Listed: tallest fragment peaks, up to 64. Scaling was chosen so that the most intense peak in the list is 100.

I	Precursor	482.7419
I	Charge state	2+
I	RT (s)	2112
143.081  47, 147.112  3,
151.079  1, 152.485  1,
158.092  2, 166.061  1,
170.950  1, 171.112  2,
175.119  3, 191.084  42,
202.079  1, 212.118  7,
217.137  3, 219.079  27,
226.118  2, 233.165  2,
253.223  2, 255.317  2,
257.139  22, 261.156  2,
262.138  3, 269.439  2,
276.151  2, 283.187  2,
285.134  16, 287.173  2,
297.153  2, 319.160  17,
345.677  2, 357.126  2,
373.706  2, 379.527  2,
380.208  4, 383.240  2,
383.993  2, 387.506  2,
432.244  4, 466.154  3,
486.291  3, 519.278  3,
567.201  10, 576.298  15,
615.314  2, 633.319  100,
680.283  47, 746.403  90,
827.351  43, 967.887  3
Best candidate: SMIGGSLGDK, probability 0.99
PTMs: none
Elemental formula: C39H69N11O15S
Share of listed intensity explained: 55%
Backbone bonds with an ion: 8 of 9
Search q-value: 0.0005
Measured neutral mass: 963.469 Da
Explained peaks: y1 = 147.112, internal IG = 171.112, a2 = 191.084, b2 = 219.079, y2 = 262.138, y3 = 319.160, y8(2+) = 373.706, y4 = 432.244, y5 = 519.278, y6 = 576.298, y7 = 633.319, y8 = 746.403

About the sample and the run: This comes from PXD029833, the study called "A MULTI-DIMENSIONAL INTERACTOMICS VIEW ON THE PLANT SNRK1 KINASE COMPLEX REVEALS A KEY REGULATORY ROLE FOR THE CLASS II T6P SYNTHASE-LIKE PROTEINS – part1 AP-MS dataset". The specimen is from Arabidopsis thaliana. The peptides result from digestion with trypsin.